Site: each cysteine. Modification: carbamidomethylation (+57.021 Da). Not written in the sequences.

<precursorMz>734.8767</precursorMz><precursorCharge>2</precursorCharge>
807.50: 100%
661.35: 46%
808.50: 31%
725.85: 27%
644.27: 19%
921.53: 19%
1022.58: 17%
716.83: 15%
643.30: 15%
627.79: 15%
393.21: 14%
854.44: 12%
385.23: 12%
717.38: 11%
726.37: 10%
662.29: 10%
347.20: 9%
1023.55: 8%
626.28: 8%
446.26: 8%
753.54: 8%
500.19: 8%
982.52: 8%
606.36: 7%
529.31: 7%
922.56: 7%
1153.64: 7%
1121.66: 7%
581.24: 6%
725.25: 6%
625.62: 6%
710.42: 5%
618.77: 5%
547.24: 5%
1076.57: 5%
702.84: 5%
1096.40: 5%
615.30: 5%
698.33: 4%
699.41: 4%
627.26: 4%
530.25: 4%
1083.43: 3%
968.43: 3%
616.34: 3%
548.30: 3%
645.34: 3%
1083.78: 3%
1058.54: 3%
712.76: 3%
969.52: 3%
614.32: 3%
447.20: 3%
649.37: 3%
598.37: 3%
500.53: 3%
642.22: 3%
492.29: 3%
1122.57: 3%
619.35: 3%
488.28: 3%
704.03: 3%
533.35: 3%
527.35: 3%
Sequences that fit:
1) LTTGNQTFNVFAR (very high)
Modifications: none
Calculated mass: 1467.7470 Da
Error: -5.6 ppm
Share of listed intensity explained: 20%
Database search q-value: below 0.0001
From protein: Ion transport domain-containing protein (AB1Y20_010086, A0AB34K3W2)
Residues: 55-67
Protein's organism: Prymnesium parvum
Observed mass: 1467.739 Da
Explained peaks: {"y3 +FAR": 393.21, "y4 +V": 492.29, "y5 +N": 606.36, "y6 +F": 753.54, "y7 +T": 854.44, "y8 +Q": 982.52, "y10 +GN": 1153.64, "y11++ +T": 627.79, "b6": 615.30, "b10": 1076.57, "b6-NH3": 598.37, "b7-H2O": 698.33, "b10-H2O": 1058.54, "parent-H2O++": 725.85}

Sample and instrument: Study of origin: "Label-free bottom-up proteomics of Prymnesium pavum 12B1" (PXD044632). Source organism: Prymnesium parvum. Recorded for this sample: strain: 12B1; material: lyophilized cell pellet; extract: tryptic peptides (urea/SDS lysate). The protein sample was treated with trypsin for digestion. Measured on Orbitrap Fusion (CID). Expect fragment mass errors of up to 0.5 m/z.